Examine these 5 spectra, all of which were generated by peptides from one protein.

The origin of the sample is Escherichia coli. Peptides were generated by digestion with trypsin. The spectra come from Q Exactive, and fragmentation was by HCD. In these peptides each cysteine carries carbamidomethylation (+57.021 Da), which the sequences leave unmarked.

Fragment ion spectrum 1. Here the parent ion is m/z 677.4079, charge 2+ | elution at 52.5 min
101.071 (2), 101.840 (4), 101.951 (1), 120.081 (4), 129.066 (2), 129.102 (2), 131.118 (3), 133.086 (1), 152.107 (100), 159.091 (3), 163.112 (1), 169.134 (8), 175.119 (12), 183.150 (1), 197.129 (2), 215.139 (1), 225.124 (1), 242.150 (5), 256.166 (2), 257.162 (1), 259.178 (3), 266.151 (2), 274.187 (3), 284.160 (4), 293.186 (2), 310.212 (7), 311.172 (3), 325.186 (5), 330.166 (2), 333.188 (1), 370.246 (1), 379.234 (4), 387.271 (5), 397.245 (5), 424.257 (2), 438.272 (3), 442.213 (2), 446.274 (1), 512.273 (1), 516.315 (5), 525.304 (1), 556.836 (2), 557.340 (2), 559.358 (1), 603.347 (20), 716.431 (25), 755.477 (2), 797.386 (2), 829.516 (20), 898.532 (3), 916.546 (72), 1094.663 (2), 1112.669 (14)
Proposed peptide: GALK[Crotonyl]SILSELVR (99%)
Matched peaks:
m/z 101.071: a2+
m/z 129.066: b2+
m/z 175.119: y1+
m/z 242.150: b3+
m/z 256.166: int K[Crotonyl]S-CO
m/z 257.162: y2-NH3+
m/z 266.151: int K[Crotonyl]S-H2O
m/z 274.187: y2+
m/z 284.160: int K[Crotonyl]S
m/z 310.212: int LK[Crotonyl]
m/z 330.166: int LSE
m/z 370.246: y3-NH3+
m/z 379.234: int LK[Crotonyl]S-H2O
m/z 387.271: y3+
m/z 397.245: int LK[Crotonyl]S
m/z 438.272: b4+
m/z 516.315: y4+
m/z 525.304: b5+
m/z 556.836: y9++
m/z 557.340: y9++ isotope
m/z 603.347: y5+
m/z 716.431: y6+
m/z 829.516: y7+
m/z 898.532: y8-H2O+
m/z 916.546: y8+
m/z 1094.663: y9-H2O+
m/z 1112.669: y9+

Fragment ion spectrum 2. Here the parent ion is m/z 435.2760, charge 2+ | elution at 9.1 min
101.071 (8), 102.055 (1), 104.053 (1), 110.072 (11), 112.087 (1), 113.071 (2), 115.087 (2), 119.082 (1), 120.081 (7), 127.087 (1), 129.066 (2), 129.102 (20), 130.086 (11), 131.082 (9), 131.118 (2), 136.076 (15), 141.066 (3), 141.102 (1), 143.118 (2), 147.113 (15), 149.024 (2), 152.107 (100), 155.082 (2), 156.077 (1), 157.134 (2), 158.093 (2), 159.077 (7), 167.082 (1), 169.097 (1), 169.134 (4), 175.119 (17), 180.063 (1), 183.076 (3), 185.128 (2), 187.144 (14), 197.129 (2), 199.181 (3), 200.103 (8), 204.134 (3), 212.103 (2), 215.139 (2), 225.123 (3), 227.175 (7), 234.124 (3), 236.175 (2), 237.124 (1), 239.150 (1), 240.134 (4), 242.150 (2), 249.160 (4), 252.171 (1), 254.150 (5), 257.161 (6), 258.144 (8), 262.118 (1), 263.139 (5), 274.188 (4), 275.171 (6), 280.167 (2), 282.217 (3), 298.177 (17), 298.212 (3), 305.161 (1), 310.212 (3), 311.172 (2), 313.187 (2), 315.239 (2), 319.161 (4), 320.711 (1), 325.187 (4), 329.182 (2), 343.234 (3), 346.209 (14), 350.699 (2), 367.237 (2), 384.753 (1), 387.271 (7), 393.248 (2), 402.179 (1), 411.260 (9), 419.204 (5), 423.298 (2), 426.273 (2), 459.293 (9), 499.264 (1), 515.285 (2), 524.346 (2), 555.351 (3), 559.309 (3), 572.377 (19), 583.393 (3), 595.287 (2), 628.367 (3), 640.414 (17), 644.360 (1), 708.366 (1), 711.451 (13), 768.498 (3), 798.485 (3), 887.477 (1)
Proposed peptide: TK[Crotonyl]LLAQK (99%)
Matched peaks:
m/z 101.071: imm(Q)
m/z 129.102: y1-H2O+
m/z 130.086: y1-NH3+
m/z 147.113: y1+
m/z 257.161: y2-H2O+
m/z 258.144: y2-NH3+
m/z 275.171: y2+
m/z 280.167: b2-H2O+
m/z 298.177: b2+
m/z 298.212: int LLA
m/z 313.187: int LAQ
m/z 329.182: y3-NH3+
m/z 346.209: y3+
m/z 384.753: y6++
m/z 393.248: b3-H2O+
m/z 411.260: b3+
m/z 423.298: int K[Crotonyl]LL
m/z 426.273: precursor-H2O++
m/z 459.293: y4+
m/z 524.346: b4+
m/z 555.351: y5-NH3+
m/z 572.377: y5+
m/z 768.498: y6+

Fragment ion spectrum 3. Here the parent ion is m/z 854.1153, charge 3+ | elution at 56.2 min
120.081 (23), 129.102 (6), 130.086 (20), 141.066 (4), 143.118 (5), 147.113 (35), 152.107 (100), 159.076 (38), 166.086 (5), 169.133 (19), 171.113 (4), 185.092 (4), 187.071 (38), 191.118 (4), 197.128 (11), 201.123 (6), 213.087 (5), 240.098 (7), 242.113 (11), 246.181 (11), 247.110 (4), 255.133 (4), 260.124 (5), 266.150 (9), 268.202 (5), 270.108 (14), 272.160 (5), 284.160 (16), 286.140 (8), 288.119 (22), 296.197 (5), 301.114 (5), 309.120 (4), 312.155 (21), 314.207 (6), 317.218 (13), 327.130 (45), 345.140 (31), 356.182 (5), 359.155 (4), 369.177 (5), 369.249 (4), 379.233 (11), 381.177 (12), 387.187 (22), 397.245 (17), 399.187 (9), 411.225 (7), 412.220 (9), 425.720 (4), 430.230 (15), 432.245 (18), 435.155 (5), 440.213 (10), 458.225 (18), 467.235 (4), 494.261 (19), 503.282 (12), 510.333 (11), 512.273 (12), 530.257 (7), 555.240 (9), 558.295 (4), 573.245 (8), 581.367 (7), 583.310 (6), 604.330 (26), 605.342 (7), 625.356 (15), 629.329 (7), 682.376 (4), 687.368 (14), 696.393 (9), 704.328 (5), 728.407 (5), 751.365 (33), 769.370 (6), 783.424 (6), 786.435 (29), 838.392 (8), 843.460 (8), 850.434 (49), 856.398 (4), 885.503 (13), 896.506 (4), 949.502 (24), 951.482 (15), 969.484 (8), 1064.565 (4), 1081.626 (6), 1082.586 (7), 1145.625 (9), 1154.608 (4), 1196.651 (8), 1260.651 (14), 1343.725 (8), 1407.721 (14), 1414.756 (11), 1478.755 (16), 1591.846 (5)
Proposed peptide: DATGIDPVSLIAFDK[Crotonyl]VVM[Oxidation]TADAVK (99%)
Matched peaks:
m/z 120.081: imm(F)
m/z 129.102: y1-H2O+
m/z 130.086: y1-NH3+
m/z 143.118: int GI-CO
m/z 147.113: y1+
m/z 159.076: a2+
m/z 169.133: int PV-CO
m/z 171.113: int GI
m/z 185.092: int DP-CO
m/z 187.071: b2+
m/z 197.128: int PV
m/z 201.123: int SL
m/z 213.087: int DP
m/z 246.181: y2+
m/z 247.110: int VM[Oxidation]
m/z 260.124: a3+
m/z 266.150: int PVS-H2O
m/z 268.202: int K[Crotonyl]V-CO
m/z 270.108: b3-H2O+
m/z 272.160: int TGI
m/z 284.160: int PVS
m/z 286.140: int GID
m/z 288.119: b3+
m/z 296.197: int K[Crotonyl]V
m/z 312.155: int DK[Crotonyl]
m/z 314.207: int SLI
m/z 317.218: y3+
m/z 327.130: b4-H2O+
m/z 345.140: b4+
m/z 359.155: int TADA
m/z 387.187: int TGID
m/z 397.245: int PVSL
m/z 399.187: int DPVS
m/z 411.225: int DK[Crotonyl]V
m/z 425.720: y8++
m/z 430.230: a5+
m/z 432.245: y4+
m/z 435.155: int M[Oxidation]TAD
m/z 440.213: b5-H2O+
m/z 458.225: b5+
m/z 503.282: y5+
m/z 530.257: int AFDK[Crotonyl]
m/z 555.240: b6-H2O+
m/z 558.295: int FDK[Crotonyl]V
m/z 581.367: int PVSLIA
m/z 604.330: y6+
m/z 687.368: y7-CH4SO+
m/z 751.365: y7+
m/z 769.370: b8+
m/z 786.435: y8-CH4SO+
m/z 838.392: b9-H2O+
m/z 850.434: y8+
m/z 856.398: b9+
m/z 885.503: y9-CH4SO+
m/z 949.502: y9+
m/z 951.482: b10-H2O+
m/z 969.484: b10+
m/z 1064.565: b11-H2O+
m/z 1081.626: y10-CH4SO+
m/z 1145.625: y10+
m/z 1196.651: y11-CH4SO+
m/z 1260.651: y11+
m/z 1343.725: y12-CH4SO+
m/z 1407.721: y12+
m/z 1414.756: y13-CH4SO+
m/z 1478.755: y13+
m/z 1591.846: y14+

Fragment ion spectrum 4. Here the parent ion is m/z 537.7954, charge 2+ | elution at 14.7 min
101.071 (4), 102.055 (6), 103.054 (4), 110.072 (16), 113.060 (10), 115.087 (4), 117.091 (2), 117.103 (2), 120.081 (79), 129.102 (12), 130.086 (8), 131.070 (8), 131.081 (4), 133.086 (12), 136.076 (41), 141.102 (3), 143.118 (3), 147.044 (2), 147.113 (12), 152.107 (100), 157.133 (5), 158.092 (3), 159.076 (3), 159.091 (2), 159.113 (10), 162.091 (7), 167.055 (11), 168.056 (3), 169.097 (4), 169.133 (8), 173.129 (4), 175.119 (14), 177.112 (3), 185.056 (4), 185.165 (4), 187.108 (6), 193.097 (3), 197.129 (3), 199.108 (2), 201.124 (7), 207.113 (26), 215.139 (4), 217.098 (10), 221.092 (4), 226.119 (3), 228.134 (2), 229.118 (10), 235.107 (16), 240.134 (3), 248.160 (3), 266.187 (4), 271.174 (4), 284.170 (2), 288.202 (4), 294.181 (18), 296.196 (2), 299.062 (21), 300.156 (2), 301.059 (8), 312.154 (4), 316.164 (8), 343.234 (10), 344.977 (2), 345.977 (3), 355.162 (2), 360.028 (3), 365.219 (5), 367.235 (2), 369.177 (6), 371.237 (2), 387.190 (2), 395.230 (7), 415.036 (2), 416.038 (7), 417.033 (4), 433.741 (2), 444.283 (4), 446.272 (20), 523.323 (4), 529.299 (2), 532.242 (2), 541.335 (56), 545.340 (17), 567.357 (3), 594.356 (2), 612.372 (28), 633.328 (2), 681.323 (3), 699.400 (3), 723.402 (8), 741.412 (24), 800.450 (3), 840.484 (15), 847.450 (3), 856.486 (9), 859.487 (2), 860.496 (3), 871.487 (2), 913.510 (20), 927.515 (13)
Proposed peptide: FSVEAPK[Crotonyl]TK (99%)
Matched peaks:
m/z 102.055: imm(E)
m/z 120.081: imm(F)
m/z 129.102: y1-H2O+
m/z 130.086: y1-NH3+
m/z 147.113: y1+
m/z 207.113: a2+
m/z 217.098: b2-H2O+
m/z 235.107: b2+
m/z 248.160: y2+
m/z 271.174: y4++
m/z 300.156: int VEA
m/z 316.164: b3-H2O+
m/z 365.219: int APK[Crotonyl]
m/z 387.190: int SVEA
m/z 395.230: int PK[Crotonyl]T
m/z 444.283: y3+
m/z 523.323: y4-H2O+
m/z 541.335: y4+
m/z 594.356: y5-H2O+
m/z 612.372: y5+
m/z 723.402: y6-H2O+
m/z 741.412: y6+
m/z 840.484: y7+
m/z 927.515: y8+

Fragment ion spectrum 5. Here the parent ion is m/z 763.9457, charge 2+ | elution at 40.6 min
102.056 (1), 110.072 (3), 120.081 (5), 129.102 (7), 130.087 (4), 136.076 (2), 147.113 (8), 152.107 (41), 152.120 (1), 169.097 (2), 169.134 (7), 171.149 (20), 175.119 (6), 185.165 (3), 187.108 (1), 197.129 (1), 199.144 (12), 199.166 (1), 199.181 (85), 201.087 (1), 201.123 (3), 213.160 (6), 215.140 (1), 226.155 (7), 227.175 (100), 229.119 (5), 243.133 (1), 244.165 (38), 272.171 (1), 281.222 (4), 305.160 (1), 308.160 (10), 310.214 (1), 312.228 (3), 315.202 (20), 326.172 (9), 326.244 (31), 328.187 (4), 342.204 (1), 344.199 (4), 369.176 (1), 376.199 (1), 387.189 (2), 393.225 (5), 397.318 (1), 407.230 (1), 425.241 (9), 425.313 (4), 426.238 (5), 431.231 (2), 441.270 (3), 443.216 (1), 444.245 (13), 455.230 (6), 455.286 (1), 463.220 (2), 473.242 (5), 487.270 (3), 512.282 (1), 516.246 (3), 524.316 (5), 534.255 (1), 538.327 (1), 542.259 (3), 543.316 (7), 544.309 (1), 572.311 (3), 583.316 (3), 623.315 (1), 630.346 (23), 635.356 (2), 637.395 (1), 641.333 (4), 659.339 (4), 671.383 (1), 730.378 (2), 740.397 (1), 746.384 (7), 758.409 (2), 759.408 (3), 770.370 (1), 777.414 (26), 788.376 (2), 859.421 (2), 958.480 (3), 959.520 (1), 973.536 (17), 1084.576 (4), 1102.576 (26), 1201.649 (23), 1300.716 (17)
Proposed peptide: LIVVEK[Crotonyl]FSVEAPK (99%)
Matched peaks:
m/z 102.056: imm(E)
m/z 120.081: imm(F)
m/z 129.102: y1-H2O+
m/z 130.087: y1-NH3+
m/z 147.113: y1+
m/z 169.097: int AP
m/z 171.149: int VV-CO
m/z 185.165: int IV-CO
m/z 187.108: int SV
m/z 199.144: int VV
m/z 199.181: a2+
m/z 201.087: int EA
m/z 201.123: int VE-CO
m/z 213.160: int IV
m/z 226.155: y2-H2O+
m/z 227.175: b2+
m/z 229.119: int VE
m/z 244.165: y2+
m/z 308.160: int EK[Crotonyl]-H2O
m/z 312.228: int IVV
m/z 315.202: y3+
m/z 326.172: int EK[Crotonyl]
m/z 326.244: b3+
m/z 328.187: int VVE
m/z 344.199: int K[Crotonyl]F
m/z 387.189: int SVEA
m/z 397.318: a4+
m/z 407.230: int VEK[Crotonyl]-H2O
m/z 425.241: int VEK[Crotonyl]
m/z 425.313: b4+
m/z 426.238: y4-H2O+
m/z 431.231: int K[Crotonyl]FS
m/z 441.270: int IVVE
m/z 444.245: y4+
m/z 455.230: int EK[Crotonyl]F-H2O
m/z 463.220: int FSVE
m/z 473.242: int EK[Crotonyl]F
m/z 487.270: y8++
m/z 543.316: y5+
m/z 572.311: int VEK[Crotonyl]F
m/z 630.346: y6+
m/z 759.408: y7-H2O+
m/z 777.414: y7+
m/z 973.536: y8+
m/z 1084.576: y9-H2O+
m/z 1102.576: y9+
m/z 1201.649: y10+
m/z 1300.716: y11+

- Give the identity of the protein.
  Large ribosomal subunit protein uL4 (rplD, P60725).

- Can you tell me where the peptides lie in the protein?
  GALKSILSELVR (103-114), LIVVEKFSVEAPK (118-130), FSVEAPKTK (124-132), TKLLAQK (131-137), DATGIDPVSLIAFDKVVMTADAVK (171-194).

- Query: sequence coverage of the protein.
  The coverage comes to 56 of 201 residues, or 28%.